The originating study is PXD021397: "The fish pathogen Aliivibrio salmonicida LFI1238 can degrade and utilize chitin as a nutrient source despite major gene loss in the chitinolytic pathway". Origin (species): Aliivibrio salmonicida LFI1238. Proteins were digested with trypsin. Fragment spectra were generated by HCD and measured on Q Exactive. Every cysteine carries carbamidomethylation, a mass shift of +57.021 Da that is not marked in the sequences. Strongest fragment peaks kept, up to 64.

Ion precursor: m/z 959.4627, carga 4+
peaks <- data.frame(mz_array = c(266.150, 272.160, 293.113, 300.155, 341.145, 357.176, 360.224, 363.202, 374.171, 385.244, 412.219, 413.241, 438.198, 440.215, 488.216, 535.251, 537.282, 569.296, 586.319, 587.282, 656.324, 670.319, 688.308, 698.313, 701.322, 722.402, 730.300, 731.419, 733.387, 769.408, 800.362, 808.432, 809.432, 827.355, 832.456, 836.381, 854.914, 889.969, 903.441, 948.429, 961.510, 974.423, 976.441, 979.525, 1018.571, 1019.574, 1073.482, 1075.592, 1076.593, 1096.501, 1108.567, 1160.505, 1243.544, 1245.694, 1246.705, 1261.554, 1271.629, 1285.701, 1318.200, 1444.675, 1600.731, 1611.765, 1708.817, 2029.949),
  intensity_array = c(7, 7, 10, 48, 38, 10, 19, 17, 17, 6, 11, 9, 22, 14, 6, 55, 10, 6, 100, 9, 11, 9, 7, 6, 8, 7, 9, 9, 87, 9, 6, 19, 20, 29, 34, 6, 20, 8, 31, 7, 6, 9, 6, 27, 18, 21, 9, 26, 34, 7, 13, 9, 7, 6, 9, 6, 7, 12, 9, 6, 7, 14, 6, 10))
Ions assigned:
- 360.224: y3 +NVK
- 586.319: y5 +PE
- 733.387: y6 +F
- 832.456: y7 +V
- 979.525: y8 +F
- 1108.567: y9 +E
- 1271.629: y10 +Y
- 1611.765: y14
- 1708.817: y15 +P
- 854.914: y15++
- 903.441: y16++ +P
- 300.155: b3 +GEL
- 413.241: b4 +I
- 656.324: b6 +DQ
- 769.408: b7 +I
- 2029.949: b18
- 569.296: y5-NH3
- 961.510: y8-H2O
- 272.160: a3
- 385.244: a4
- 266.150: internal-PPA
- 293.113: internal-YE
- 341.145: internal-PEN
- 357.176: internal-IDQ
- 363.202: internal-PPPA
- 374.171: internal-LME
- 438.198: internal-PPAGD
- 440.215: internal-PENV
- 488.216: internal-FPEN
- 535.251: internal-PPPAGD
Candidates, best first:
  GELIDQITSDFHLMEAQTPPPAGDYEFVFPENVK, fairly high
PTMs: none; Chemical formula: C174H256N40O56S; Explained intensity: 64%; Backbone bonds with an ion: 14 of 33; Stretches of unproven order: G1-L3, D5-Q6, T8-T18, P21-D24, P30-E31, N32-K34